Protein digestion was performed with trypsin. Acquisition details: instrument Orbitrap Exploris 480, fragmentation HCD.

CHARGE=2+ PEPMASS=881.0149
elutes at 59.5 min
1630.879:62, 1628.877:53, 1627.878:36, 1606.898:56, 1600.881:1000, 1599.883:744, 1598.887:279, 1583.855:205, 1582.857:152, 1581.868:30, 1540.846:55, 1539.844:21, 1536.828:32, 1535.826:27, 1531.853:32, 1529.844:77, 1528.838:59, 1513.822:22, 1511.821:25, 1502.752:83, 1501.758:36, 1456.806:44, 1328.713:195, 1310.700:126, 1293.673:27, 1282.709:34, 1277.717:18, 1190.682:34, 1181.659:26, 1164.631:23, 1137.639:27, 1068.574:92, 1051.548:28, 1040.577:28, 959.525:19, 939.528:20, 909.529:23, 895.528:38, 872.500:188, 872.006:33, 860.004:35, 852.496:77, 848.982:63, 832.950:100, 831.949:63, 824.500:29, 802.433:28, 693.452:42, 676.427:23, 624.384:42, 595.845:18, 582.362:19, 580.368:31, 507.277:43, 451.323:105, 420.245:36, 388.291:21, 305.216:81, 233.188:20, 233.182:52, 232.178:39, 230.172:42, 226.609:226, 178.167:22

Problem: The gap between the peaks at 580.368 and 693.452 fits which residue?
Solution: The spacing of 113.084 matches leucine or isoleucine (L/I), whose residue mass is 113.084.

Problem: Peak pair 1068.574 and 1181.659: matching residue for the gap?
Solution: Observed difference: 113.085. Matching residue: leucine or isoleucine (L/I). Residue mass: 113.084.

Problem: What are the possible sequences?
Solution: (+304.21)-YRVESELEK(+304.21), almost certain, 99%

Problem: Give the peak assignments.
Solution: 451.323 -> y_1, 580.368 -> y_2, 693.452 -> y_3, 909.529 -> y_5, 1137.639 -> y_7, 624.384 -> b_2, 852.496 -> b_4, 939.528 -> b_5, 1068.574 -> b_6, 1181.659 -> b_7, 1310.700 -> b_8, 676.427 -> y_3-NH3, 1051.548 -> b_6-NH3, 1164.631 -> b_7-NH3, 1293.673 -> b_8-NH3, 824.500 -> a_4, 1040.577 -> a_6, 1282.709 -> a_8, 872.006 -> precursor-H2O 2+, 872.500 -> precursor-NH3 2+, 305.216 -> intact tag

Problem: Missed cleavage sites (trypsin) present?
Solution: 1; cleavage was missed after R2.

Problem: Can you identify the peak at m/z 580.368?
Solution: That's y_2 at m/z 580.368, in other words the last 2 residues (EK), charge 1+.

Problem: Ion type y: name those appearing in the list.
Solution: y1, y2, y3, y5 and y7.